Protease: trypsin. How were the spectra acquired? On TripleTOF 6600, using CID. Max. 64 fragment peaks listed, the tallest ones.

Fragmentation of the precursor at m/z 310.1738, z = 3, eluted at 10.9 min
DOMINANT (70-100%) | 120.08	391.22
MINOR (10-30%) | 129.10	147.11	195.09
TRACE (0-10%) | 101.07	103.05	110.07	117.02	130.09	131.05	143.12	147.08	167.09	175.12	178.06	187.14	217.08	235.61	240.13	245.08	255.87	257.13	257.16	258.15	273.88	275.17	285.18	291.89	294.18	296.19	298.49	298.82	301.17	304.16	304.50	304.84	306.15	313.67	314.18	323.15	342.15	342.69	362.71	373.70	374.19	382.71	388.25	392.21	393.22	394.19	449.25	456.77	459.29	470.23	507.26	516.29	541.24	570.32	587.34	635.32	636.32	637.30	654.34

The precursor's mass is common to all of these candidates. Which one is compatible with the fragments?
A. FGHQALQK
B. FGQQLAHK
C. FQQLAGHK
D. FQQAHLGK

A, which is FGHQALQK.

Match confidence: 0.99
Fragment ions:
imm H: 110.07
imm F: 120.08
y1-H2O: 129.10
y1-NH3: 130.09
y1: 147.11
int GH-CO: 167.09
int GH: 195.09
b4²⁺: 235.61
y2-H2O: 257.16
y2-NH3: 258.15
y2: 275.17
y5²⁺: 294.18
p-NH3³⁺: 304.50
int GHQ: 323.15
b3: 342.15
y6²⁺: 362.71
y7-NH3²⁺: 382.71
y3: 388.25
y7²⁺: 391.22
int GHQA: 394.19
y4: 459.29
b5: 541.24
y5-NH3: 570.32
y5: 587.34
b6-H2O: 636.32
b6-NH3: 637.30
b6: 654.34